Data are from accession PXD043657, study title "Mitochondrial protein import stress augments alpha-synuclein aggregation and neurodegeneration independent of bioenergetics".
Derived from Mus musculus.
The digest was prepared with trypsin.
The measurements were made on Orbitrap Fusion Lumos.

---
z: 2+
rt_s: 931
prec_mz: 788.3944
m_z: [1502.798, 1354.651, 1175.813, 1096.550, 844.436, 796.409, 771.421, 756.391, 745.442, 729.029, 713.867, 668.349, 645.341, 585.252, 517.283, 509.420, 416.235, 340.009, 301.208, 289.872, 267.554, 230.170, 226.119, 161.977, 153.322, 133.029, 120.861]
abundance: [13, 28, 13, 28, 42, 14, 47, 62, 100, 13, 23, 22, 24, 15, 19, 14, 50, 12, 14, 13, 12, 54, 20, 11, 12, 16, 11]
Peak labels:
ion	m/z
b1+ +(tmt)-A	301.208
b2+ +D	416.235
b3+ +T	517.283
b4+ +Q	645.341
b6+ +AQ	844.436
y6-CH4SO+	668.349
y7-CH4SO+	796.409
y10-CH4SO+	1096.550
precursor-CH4SO++	756.391
tag ion	230.170
Peptide candidates:
1. (tmt)-ADTQAQPQM(ox)QGR | very likely
Calculated monoisotopic mass: 1574.7674 Da
Error: +4.3 ppm
Share of listed intensity explained: 47%
Bonds covered: 5 of 11
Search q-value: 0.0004
Order taken from the database: A5-Q6, P7-R12